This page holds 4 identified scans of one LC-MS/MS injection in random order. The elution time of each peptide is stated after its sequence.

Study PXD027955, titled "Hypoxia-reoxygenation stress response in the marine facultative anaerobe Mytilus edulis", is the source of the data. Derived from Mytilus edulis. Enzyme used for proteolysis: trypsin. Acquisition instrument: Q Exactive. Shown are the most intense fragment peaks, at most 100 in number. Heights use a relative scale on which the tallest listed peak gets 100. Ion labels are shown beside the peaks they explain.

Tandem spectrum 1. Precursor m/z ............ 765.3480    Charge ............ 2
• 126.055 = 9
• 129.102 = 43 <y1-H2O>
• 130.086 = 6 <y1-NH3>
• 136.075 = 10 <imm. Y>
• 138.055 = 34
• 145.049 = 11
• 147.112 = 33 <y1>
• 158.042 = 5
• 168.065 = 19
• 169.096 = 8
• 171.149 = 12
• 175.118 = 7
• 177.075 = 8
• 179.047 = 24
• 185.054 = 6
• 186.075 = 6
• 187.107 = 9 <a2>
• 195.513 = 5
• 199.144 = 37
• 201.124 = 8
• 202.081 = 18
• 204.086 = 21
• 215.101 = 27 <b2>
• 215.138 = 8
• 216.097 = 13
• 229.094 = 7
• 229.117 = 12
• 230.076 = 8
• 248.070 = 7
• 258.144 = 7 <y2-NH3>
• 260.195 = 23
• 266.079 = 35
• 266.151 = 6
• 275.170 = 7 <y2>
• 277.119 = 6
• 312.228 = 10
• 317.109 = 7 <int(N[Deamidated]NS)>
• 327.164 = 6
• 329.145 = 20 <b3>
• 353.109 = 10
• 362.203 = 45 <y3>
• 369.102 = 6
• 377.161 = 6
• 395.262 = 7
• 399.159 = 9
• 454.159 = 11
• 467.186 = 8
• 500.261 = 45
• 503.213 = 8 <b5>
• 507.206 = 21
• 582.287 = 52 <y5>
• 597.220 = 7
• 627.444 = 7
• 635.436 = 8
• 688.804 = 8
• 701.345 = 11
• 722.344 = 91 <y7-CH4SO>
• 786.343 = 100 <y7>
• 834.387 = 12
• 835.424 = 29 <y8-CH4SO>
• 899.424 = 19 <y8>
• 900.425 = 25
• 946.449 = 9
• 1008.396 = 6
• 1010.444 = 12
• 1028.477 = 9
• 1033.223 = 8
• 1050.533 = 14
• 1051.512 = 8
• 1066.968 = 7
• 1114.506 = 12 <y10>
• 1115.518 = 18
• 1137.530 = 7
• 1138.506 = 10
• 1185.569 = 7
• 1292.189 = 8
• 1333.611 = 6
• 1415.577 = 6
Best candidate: VN[Deamidated]NSSQIGM[Oxidation]GYSQK
Confidence: confident
tR = 38.3 min

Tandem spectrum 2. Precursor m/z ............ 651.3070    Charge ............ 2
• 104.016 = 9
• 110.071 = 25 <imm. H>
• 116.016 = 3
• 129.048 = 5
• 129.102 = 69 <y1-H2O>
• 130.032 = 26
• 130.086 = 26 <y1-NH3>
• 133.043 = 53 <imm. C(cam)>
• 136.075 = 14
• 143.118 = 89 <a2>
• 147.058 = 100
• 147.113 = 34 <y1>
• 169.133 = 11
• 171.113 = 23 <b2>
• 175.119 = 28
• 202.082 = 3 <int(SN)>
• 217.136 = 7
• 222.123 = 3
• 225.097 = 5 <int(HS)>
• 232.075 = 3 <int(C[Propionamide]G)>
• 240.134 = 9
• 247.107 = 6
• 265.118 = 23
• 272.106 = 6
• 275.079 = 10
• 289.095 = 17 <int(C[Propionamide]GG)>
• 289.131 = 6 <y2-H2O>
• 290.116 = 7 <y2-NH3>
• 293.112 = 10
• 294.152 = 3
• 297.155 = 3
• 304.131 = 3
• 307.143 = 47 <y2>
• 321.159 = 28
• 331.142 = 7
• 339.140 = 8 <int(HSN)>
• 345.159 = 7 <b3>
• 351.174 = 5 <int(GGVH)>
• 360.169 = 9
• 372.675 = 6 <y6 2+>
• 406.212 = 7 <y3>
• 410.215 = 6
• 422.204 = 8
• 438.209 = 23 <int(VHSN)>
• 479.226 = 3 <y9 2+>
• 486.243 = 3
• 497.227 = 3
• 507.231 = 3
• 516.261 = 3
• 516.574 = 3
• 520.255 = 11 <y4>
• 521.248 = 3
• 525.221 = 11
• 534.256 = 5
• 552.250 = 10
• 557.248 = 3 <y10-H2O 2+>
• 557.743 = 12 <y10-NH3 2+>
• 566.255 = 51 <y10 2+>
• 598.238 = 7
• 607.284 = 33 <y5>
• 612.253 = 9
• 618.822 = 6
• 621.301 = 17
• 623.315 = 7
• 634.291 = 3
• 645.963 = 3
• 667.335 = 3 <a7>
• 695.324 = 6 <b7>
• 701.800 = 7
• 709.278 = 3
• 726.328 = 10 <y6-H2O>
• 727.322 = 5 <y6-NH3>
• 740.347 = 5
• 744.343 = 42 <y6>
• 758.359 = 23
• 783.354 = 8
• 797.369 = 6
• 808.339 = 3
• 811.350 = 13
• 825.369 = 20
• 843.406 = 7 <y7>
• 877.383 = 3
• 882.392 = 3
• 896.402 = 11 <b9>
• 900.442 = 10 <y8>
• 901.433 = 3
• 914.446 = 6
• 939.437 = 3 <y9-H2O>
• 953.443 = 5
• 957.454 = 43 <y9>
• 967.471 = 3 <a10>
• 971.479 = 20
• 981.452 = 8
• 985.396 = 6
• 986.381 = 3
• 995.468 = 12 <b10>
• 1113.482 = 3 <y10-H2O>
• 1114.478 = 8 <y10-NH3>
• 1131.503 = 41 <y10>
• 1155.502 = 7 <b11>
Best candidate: GLC[Propionamide]GGVHSNVC[Carbamidomethyl]K
Confidence: probable
tR = 20.0 min

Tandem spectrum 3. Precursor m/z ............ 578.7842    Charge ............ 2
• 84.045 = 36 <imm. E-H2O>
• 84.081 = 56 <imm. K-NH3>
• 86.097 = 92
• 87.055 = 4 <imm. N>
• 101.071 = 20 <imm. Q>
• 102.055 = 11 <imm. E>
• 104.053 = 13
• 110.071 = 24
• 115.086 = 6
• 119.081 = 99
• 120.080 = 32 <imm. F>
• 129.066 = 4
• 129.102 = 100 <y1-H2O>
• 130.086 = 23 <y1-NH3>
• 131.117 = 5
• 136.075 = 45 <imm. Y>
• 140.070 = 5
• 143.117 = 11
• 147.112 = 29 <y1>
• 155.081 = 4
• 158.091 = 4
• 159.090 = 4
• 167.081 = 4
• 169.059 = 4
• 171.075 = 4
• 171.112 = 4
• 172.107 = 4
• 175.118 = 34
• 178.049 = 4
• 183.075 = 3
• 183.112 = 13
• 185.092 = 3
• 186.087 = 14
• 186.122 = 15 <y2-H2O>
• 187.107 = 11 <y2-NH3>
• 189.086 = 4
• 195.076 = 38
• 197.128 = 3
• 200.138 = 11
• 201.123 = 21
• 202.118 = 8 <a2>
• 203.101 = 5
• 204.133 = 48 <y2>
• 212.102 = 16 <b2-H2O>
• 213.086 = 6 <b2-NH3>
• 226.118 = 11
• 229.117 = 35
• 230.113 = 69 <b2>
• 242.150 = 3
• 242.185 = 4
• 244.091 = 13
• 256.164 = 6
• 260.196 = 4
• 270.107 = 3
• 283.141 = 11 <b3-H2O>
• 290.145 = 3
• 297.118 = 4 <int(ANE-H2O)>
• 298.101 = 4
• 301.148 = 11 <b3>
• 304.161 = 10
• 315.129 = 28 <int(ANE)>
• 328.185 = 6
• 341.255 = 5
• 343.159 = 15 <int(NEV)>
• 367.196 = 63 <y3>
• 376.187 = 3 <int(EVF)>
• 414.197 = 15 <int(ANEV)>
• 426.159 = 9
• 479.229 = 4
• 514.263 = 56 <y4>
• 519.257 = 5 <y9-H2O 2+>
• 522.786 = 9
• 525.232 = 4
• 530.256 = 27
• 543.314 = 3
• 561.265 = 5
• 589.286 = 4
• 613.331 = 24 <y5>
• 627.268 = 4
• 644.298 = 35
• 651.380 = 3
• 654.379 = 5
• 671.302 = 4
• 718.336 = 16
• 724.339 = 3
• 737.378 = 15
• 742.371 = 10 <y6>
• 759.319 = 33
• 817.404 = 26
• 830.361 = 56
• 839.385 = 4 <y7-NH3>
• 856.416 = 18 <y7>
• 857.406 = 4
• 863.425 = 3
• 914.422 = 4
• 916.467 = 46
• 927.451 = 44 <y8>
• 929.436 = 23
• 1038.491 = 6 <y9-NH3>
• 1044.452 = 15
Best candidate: TQANEVFYGK
Confidence: confident
tR = 47.2 min

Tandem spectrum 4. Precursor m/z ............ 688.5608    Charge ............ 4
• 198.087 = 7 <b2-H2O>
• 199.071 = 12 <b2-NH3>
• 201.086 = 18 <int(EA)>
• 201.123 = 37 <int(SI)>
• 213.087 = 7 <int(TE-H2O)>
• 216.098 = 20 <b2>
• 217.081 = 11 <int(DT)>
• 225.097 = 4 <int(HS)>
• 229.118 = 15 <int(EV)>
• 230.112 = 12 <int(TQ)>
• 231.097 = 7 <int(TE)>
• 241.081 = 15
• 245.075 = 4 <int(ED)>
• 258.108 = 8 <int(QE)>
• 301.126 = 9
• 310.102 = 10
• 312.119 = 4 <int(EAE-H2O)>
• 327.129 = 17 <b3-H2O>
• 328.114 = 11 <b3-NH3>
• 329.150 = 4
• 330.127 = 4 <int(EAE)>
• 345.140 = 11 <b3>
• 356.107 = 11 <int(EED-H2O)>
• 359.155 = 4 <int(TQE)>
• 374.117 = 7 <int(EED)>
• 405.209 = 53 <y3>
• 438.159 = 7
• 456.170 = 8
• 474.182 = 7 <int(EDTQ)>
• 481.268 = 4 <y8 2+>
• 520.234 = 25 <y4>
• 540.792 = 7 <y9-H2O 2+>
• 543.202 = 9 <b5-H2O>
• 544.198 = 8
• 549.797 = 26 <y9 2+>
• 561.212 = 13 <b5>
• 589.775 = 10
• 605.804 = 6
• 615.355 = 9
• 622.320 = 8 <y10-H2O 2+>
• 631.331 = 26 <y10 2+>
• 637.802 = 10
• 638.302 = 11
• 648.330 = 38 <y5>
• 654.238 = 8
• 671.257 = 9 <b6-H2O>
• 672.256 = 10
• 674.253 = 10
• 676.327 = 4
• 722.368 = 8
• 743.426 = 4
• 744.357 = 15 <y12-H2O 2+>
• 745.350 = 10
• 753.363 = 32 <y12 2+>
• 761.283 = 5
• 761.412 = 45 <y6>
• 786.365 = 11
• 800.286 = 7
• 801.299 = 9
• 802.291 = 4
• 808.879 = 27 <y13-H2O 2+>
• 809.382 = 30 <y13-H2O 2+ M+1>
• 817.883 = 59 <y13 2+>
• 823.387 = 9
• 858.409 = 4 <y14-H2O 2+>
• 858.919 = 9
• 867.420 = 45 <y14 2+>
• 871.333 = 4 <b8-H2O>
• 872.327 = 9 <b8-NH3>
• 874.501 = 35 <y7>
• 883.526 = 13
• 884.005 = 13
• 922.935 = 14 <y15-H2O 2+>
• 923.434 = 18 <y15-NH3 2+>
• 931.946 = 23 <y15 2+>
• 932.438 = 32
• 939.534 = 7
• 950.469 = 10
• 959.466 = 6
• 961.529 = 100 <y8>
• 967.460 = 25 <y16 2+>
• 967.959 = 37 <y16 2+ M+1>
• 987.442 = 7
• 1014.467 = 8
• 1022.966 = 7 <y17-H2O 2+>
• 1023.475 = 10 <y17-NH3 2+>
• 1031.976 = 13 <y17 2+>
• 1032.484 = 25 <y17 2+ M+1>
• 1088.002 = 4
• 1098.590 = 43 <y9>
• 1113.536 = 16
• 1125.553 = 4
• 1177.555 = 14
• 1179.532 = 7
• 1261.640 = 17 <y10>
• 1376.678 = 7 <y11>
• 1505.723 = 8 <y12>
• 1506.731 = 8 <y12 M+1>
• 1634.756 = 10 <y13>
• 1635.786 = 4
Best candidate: NTEDTQEAEVEEDYHSIIKDTER
Confidence: confident
tR = 96.1 min